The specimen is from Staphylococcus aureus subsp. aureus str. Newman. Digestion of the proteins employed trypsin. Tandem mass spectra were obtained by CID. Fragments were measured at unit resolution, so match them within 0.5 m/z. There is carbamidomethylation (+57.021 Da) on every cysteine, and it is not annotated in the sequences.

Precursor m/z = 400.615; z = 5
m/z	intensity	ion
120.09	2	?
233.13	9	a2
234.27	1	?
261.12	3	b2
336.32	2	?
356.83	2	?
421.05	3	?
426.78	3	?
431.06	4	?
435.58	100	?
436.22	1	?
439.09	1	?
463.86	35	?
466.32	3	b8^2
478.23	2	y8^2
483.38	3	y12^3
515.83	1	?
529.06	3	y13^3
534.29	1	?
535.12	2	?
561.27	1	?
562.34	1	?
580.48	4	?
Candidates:
* FIGPHLEHLDMFGDK(+8)VK(+8) 99%
Modified residues: a heavy SILAC label on K15 and a heavy SILAC label on K17
Intensity explained: 12%
Bond coverage: 5 of 16